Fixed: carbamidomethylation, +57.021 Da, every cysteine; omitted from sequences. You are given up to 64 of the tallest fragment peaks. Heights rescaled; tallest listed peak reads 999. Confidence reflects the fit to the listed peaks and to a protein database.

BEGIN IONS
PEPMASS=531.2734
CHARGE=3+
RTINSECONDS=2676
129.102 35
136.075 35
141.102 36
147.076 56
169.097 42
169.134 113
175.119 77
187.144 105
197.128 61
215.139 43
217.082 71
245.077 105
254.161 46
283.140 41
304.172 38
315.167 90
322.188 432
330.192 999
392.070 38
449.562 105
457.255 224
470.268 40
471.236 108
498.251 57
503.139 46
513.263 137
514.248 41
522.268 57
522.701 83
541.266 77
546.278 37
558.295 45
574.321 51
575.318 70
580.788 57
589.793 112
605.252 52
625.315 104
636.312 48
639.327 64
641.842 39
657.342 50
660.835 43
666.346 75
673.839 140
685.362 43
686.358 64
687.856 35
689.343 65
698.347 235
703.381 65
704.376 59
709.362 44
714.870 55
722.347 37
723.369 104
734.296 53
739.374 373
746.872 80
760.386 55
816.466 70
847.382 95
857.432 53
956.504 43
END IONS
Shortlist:
  VPPRPYVM[Oxidation]PHSPAAG (confidence 90%)
Modifications: oxidation on M8
Calculated mass: 1590.7977 Da
Intensity explained: 20%
Backbone bonds with an ion: 6 of 14
From protein: PPE family protein PPE18 (PPE18, L7N675)
Organism: Mycobacterium tuberculosis
Measured neutral mass: 1590.798 Da
Stretches of unproven order: P3-M8, P9-S11, A14-G15
Assigned peaks:
147.076: y2
315.167: y4
636.312: y7
698.347: y13++
746.872: y14++
498.251: y14+++
197.128: b2
956.504: b8
639.327: b11++
687.856: b12++
723.369: b13++
666.346: y13-CH4SO++
689.343: y13-H2O++
714.870: y14-CH4SO++
169.134: a2
136.075: imm(Y)

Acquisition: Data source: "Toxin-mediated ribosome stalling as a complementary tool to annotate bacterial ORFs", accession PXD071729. Sample: Mycobacterium tuberculosis H37Rv. Digest: trypsin. Source instrument: Orbitrap Eclipse.